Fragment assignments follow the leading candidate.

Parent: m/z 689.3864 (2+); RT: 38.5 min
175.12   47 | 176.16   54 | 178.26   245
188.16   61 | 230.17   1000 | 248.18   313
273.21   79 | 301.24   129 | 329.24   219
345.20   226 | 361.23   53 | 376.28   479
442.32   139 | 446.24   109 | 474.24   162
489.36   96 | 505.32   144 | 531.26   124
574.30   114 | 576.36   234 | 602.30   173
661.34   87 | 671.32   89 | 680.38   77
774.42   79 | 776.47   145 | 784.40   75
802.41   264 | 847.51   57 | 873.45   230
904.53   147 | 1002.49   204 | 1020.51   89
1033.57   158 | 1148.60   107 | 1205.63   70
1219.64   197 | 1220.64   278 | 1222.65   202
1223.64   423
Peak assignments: 376.28 = y1, 505.32 = y2, 576.36 = y3, 776.47 = y5, 847.51 = y6, 904.53 = y7, 1033.57 = y8, 345.20 = b1, 474.24 = b2, 531.26 = b3, 602.30 = b4, 802.41 = b6, 873.45 = b7, 1002.49 = b8, 671.32 = b5-18, 784.40 = b6-18, 446.24 = a2, 574.30 = a4, 774.42 = a6, 680.38 = prec-18^2, 230.17 = cleaved tag
Candidate: (tmt)-DEGASLAEK(tmt)
Match probability: 0.99
PTMs: a TMT 6/10/11-plex tag on the N-terminus and a TMT 6/10/11-plex tag on K9
Chemical formula: C53[13C]8H102N12[15N]2O21
Share of listed intensity explained: 60%
Source protein: Tetratricopeptide repeat domain 33 (Ttc33, G3HHG9)
Location: 64-72
Taxon: Cricetulus griseus
Precursor neutral mass: 1376.758 Da

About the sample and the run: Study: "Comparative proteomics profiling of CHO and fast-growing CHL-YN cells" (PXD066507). Source organism: Cricetulus griseus. Recorded for this sample: tmt channels: CHO-K1-IgG cells, CHL-YN-IgG cells, lung tissue (triplicates); fraction: 24. Protease for the digest: trypsin. Mass spectrometer: Orbitrap Fusion Lumos. Fragmentation method: HCD.